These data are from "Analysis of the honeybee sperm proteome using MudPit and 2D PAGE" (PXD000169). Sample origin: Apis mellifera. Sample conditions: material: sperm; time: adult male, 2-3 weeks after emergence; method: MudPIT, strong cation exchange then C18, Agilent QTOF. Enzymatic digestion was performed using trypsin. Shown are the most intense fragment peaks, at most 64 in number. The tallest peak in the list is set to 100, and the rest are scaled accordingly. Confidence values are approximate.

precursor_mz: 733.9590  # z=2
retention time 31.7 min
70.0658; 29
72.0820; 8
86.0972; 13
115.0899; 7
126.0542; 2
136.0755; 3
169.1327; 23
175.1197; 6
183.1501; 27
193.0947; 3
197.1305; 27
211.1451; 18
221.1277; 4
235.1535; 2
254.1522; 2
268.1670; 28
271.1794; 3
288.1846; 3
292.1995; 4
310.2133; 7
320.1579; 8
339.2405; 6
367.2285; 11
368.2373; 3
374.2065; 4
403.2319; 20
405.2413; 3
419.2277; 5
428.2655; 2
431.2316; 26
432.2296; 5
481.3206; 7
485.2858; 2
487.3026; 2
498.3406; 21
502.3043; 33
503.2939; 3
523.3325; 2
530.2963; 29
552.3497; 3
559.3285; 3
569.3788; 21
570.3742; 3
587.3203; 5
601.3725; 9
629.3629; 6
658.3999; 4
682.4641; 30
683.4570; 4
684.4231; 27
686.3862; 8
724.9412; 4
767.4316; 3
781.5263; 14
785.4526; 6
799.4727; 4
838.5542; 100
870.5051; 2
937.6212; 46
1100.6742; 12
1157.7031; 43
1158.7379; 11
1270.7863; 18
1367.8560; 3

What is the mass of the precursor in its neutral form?
The value is 1465.903 Da, the product of (m/z − 1.00728) and 2.

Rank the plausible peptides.
VPLGYVGVLAPLLR
Match confidence: firm

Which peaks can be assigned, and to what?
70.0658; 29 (imm P)
72.0820; 8 (imm V)
86.0972; 13 (imm L/I)
115.0899; 7 (unknown)
126.0542; 2 (unknown)
136.0755; 3 (imm Y)
169.1327; 23 (a_2+)
175.1197; 6 (y_1+)
183.1501; 27 (int(PL-CO))
193.0947; 3 (unknown)
197.1305; 27 (b_2+)
211.1451; 18 (int(PL))
221.1277; 4 (unknown)
235.1535; 2 (unknown)
254.1522; 2 (unknown)
268.1670; 28 (int(PLG))
271.1794; 3 (y_2-NH3+)
288.1846; 3 (unknown)
292.1995; 4 (b_3-H2O+)
310.2133; 7 (b_3+)
320.1579; 8 (int(GYV))
339.2405; 6 (a_4+)
367.2285; 11 (b_4+)
368.2373; 3 (b_4+ iso1)
374.2065; 4 (unknown)
403.2319; 20 (unknown)
405.2413; 3 (unknown)
419.2277; 5 (int(YVGV))
428.2655; 2 (unknown)
431.2316; 26 (int(PLGY))
432.2296; 5 (int(PLGY) iso1)
481.3206; 7 (y_4-NH3+)
485.2858; 2 (unknown)
487.3026; 2 (unknown)
498.3406; 21 (y_4+)
502.3043; 33 (a_5+)
503.2939; 3 (unknown)
523.3325; 2 (unknown)
530.2963; 29 (b_5+)
552.3497; 3 (y_5-NH3+)
559.3285; 3 (unknown)
569.3788; 21 (y_5+)
570.3742; 3 (y_5+ iso1)
587.3203; 5 (int(PLGYVG))
601.3725; 9 (a_6+)
629.3629; 6 (b_6+)
658.3999; 4 (a_7+)
682.4641; 30 (y_6+)
683.4570; 4 (y_6+ iso1)
684.4231; 27 (y_13++)
686.3862; 8 (b_7+)
724.9412; 4 (precursor-H2O++)
767.4316; 3 (b_8-H2O+)
781.5263; 14 (y_7+)
785.4526; 6 (b_8+)
799.4727; 4 (unknown)
838.5542; 100 (y_8+)
870.5051; 2 (unknown)
937.6212; 46 (y_9+)
1100.6742; 12 (y_10+)
1157.7031; 43 (y_11+)
1158.7379; 11 (unknown)
1270.7863; 18 (y_12+)
1367.8560; 3 (y_13+)